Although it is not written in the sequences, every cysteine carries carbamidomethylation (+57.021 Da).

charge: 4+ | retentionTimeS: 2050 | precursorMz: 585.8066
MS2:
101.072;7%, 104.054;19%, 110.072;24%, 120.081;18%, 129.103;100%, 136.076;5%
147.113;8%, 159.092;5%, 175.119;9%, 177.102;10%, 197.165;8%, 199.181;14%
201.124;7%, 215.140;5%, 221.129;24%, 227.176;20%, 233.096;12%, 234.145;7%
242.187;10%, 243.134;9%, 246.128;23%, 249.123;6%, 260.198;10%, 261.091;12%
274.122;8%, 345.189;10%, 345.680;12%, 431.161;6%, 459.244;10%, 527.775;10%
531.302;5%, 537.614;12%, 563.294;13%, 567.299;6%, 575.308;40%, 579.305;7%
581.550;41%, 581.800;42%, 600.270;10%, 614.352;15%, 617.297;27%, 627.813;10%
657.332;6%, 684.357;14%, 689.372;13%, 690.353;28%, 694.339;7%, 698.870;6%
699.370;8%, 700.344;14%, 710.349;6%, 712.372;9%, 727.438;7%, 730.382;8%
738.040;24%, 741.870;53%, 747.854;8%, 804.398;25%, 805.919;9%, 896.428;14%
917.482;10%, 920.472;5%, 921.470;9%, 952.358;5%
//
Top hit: KLEMDLKDLEAHIDSANKNR (near certain, 99%)
Mods: none
Formula: C98H166N30O34S
Calculated mass: 2339.1903 Da
Precursor error: +3.0 ppm
Cleavages seen: 15 of 19
From protein: Myosin-9 (MYH9, P35579)
Residues: 1614-1633
Protein's organism: Homo sapiens
Precursor neutral mass: 2339.197 Da
Residues whose order the peaks leave open: M4-D5, S15-A16, N17-N19
Peak identities:
104.05,imm(M)
110.07,imm(H)
175.12,y1
215.14,internal LE-CO
233.10,internal EM-CO
242.19,b2
243.13,internal LE
261.09,internal EM
345.19,y6^2+
459.24,y8^2+
527.78,y9^2+
531.30,y4
537.61,y14^3+
563.29,y10^2+
575.31,y15^3+
581.55,p-NH3^4+
581.80,p-NH3^4+ isotope
600.27,b5-NH3
617.30,b5
627.81,y11^2+
657.33,y17^3+
684.36,y12^2+
689.37,y6
700.34,y18^3+
712.37,b12^2+
730.38,b6
738.04,y19^3+
741.87,y13^2+
804.40,y7
805.92,y14^2+
917.48,y8

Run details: In terms of species, the sample is from Homo sapiens. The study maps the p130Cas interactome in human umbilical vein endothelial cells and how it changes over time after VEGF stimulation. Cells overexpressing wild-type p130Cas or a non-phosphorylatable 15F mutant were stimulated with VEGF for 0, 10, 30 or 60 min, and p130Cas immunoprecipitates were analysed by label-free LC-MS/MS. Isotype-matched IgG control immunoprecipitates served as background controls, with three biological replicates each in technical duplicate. Conditions of this sample: strain: HUVEC; material: endothelial cell lysate immunoprecipitate; treatment: untreated; time: 0 min; method: nanoLC-MS/MS Q Exactive, label-free DDA. For digestion, trypsin was used. For these spectra the fragmentation method was HCD.